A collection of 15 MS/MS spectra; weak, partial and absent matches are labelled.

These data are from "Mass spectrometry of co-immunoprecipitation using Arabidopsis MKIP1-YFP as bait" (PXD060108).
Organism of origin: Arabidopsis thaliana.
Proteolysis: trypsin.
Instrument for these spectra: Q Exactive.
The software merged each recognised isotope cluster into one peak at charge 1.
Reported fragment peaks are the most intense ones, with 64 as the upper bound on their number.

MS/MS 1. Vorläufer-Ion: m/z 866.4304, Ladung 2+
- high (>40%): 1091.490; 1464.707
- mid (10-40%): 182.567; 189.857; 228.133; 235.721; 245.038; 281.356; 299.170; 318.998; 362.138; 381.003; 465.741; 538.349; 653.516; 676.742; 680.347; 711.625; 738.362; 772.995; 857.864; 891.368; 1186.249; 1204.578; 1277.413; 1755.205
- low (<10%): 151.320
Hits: {"LNATQLTVEDNAEASR": 0.90}
Peak assignments: 228.133 (b2), 299.170 (b3), 891.368 (y8), 1091.490 (y10), 1204.578 (y11)

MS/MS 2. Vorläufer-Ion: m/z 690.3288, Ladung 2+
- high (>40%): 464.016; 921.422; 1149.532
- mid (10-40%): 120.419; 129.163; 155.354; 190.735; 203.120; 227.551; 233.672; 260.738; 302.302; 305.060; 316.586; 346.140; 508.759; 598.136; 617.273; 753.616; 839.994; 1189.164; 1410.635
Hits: {"MVDISGDEASLSR": 0.90}
Peak assignments: 203.120 (a2), 346.140 (b3), 508.759 (y10-H2O²⁺), 921.422 (y9), 1149.532 (y11)

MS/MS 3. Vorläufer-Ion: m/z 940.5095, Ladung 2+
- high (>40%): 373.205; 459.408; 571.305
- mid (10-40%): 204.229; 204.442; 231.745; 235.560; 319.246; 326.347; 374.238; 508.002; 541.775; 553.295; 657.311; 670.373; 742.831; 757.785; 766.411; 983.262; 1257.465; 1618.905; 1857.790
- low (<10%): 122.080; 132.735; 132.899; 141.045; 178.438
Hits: {"ANQSINQVIEIVPTPEK": 0.60}
Peak assignments: 373.205 (y3), 553.295 (y5-H2O), 571.305 (y5), 670.373 (y6)

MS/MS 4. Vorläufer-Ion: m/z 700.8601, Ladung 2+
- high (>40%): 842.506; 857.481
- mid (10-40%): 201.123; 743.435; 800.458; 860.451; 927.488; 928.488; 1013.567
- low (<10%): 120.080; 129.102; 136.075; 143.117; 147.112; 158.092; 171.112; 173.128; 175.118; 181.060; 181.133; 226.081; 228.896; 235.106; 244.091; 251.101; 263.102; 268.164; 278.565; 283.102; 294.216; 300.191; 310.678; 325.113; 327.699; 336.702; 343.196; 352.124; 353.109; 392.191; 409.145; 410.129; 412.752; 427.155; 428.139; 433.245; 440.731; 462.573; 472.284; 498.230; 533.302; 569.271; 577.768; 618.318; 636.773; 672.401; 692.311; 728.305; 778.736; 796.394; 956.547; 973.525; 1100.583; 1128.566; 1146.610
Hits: {"ENGSGVGGPLASSLR": 0.99}
Peak assignments: 158.092 (y1-NH3), 173.128 (int. SL-CO), 175.118 (y1), 201.123 (int. SL), 226.081 (b2-H2O), 244.091 (b2), 268.164 (int. GPL), 283.102 (b3-H2O), 427.155 (b5-H2O), 428.139 (b5-NH3), 533.302 (y5), 743.435 (y7), 800.458 (y8), 857.481 (y9), 956.547 (y10), 1013.567 (y11)

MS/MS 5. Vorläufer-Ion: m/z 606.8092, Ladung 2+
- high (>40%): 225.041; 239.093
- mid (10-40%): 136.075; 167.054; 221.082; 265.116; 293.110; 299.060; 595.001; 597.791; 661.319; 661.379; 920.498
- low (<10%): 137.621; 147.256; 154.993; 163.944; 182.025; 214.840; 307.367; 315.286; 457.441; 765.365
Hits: {"YETSATVVQSK": 0.60}
Peak assignments: 136.075 (Imm-Y), 265.116 (a2), 293.110 (b2), 661.379 (y6), 920.498 (y9)

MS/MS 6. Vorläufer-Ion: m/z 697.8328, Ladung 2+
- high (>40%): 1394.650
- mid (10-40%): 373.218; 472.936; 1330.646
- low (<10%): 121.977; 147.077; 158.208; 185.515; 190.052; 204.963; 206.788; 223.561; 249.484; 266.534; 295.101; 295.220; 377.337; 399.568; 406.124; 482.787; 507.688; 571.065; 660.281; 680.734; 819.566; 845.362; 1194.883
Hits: {"(+42.01)-M(+15.99)ESSQATTKPTR": 0.90}
Peak assignments: 190.052 (b1), 373.218 (y3), 406.124 (b3), 1394.650 (precursor)

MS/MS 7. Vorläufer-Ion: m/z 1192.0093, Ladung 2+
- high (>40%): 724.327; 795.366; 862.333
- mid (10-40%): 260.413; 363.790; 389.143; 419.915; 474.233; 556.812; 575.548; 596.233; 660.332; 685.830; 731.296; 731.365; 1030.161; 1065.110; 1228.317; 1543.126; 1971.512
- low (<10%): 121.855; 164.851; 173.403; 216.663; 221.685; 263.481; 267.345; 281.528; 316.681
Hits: {"(-17.03)-QYNLDNMMDGFYIAPAFM(+15.99)DK": 0.90}
Peak assignments: 389.143 (b3), 660.332 (y6-CH4SO), 724.327 (y6), 731.296 (b6), 731.365 (y7-CH4SO), 795.366 (y7), 862.333 (b7)

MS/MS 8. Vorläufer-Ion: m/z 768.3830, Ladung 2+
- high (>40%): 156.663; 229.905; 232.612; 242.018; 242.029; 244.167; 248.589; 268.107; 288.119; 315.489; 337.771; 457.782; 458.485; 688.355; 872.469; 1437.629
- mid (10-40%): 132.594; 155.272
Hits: {"TDAASAFLASLEDPK": 0.90}
Peak assignments: 244.167 (y2), 288.119 (b3), 688.355 (y6), 872.469 (y8)

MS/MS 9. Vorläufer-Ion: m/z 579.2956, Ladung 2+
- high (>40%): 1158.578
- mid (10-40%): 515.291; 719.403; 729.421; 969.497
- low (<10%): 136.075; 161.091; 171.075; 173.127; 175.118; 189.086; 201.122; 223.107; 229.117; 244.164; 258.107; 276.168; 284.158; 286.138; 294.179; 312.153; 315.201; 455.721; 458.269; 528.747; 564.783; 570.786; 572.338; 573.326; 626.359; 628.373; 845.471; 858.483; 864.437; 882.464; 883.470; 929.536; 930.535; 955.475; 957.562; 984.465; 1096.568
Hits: {"TSSYFSVAAPK": 0.99}
Peak assignments: 136.075 (Imm-Y), 161.091 (a2), 171.075 (b2-H2O), 189.086 (b2), 244.164 (y2), 258.107 (b3-H2O), 315.201 (y3), 572.338 (y6), 719.403 (y7), 882.464 (y8), 969.497 (y9)

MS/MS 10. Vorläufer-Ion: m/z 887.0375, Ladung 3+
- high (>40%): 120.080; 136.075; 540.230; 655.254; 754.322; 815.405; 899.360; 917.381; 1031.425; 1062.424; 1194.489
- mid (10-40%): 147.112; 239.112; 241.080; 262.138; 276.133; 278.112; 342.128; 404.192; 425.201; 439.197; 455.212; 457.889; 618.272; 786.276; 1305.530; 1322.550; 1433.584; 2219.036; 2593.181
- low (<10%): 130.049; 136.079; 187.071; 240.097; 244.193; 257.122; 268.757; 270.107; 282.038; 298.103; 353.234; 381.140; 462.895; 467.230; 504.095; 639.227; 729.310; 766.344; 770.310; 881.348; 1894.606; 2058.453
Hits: {"EGEEPDELYFQQYNYVDDYDK": 0.99}
Peak assignments: 120.080 (Imm-F), 136.075 (Imm-Y), 147.112 (y1), 187.071 (b2), 257.122 (int. QQ), 262.138 (y2), 276.133 (int. FQ), 278.112 (int. YN), 298.103 (b3-H2O), 342.128 (int. EPD), 404.192 (int. FQQ), 425.201 (y3), 439.197 (int. YFQ), 455.212 (int. PDEL), 540.230 (y4), 618.272 (int. PDELY), 639.227 (b6-H2O), 655.254 (y5), 754.322 (y6), 786.276 (b7), 899.360 (b8), 917.381 (y7), 1031.425 (y8), 1062.424 (b9), 1194.489 (y9), 1305.530 (y10-NH3), 1322.550 (y10), 1433.584 (y11-NH3)

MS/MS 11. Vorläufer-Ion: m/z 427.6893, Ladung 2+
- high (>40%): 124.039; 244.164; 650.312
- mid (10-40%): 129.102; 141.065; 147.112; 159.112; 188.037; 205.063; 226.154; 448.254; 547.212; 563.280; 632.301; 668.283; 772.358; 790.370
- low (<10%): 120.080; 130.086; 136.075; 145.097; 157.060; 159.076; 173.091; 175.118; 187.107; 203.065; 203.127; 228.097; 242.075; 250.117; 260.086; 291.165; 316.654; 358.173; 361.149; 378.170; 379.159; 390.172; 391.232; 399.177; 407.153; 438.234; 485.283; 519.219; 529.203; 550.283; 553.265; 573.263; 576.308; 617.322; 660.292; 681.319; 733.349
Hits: {"GM(+15.99)SDGFPK": 0.99}
Peak assignments: 120.080 (Imm-F), 129.102 (y1-H2O), 130.086 (y1-NH3), 141.065 (b2-CH4SO), 147.112 (y1), 203.065 (int. SD), 205.063 (b2), 226.154 (y2-H2O), 228.097 (b3-CH4SO), 242.075 (int. SDG-H2O), 244.164 (y2), 260.086 (int. SDG), 316.654 (y6-H2O²⁺), 390.172 (y7-H2O²⁺), 391.232 (y3), 399.177 (y7²⁺), 407.153 (int. SDGF), 448.254 (y4), 547.212 (b6-CH4SO), 563.280 (y5), 632.301 (y6-H2O), 650.312 (y6), 733.349 (y7-CH4SO)

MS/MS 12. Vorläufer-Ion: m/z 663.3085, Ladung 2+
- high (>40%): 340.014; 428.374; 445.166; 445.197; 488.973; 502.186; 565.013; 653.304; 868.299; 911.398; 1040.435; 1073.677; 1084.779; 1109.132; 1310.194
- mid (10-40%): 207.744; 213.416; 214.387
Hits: {"VSVEGSNSYGNGR": 0.90}
Peak assignments: 653.304 (y6), 911.398 (y9), 1040.435 (y10)

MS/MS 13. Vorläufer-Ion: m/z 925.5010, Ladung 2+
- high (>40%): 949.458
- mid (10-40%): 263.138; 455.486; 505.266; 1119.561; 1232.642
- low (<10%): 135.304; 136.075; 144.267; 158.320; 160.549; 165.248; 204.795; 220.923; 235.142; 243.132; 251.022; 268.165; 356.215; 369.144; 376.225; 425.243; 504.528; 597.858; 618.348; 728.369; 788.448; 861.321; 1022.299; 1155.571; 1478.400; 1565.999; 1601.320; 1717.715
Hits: {"YVLELLGLPLGDDYAAK": 0.90}
Peak assignments: 136.075 (Imm-Y), 235.142 (a2), 243.132 (int. LE), 263.138 (b2), 268.165 (int. GLP), 356.215 (int. LEL), 376.225 (b3), 505.266 (b4), 618.348 (b5), 788.448 (b7), 949.458 (y9), 1119.561 (y11), 1232.642 (y12)

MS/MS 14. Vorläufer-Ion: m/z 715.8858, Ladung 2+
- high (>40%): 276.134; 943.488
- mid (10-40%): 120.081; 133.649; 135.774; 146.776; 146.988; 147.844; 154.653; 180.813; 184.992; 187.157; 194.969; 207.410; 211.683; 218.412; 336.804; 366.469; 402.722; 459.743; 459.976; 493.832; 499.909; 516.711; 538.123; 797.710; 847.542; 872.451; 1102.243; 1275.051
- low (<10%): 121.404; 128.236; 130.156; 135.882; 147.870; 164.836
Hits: {"FQVLAEALPESAR": 0.90}
Peak assignments: 120.081 (Imm-F), 276.134 (b2), 872.451 (y8), 943.488 (y9)

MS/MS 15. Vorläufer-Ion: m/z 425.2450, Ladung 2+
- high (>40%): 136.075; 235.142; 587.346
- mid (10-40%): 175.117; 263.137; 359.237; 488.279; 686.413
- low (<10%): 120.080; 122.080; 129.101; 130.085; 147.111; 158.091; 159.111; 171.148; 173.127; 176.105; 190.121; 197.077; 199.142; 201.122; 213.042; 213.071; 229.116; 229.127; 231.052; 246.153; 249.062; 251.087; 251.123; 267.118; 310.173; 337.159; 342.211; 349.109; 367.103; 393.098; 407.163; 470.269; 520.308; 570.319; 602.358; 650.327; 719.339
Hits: {"YVVELAR": 0.99}
Peak assignments: 136.075 (Imm-Y), 158.091 (y1-NH3), 171.148 (int. VV-CO), 175.117 (y1), 199.142 (int. VV), 201.122 (int. VE-CO), 229.116 (int. VE), 229.127 (y2-NH3), 235.142 (a2), 246.153 (y2), 263.137 (b2), 342.211 (y3-NH3), 359.237 (y3), 470.269 (y4-H2O), 488.279 (y4), 570.319 (y5-NH3), 587.346 (y5), 686.413 (y6)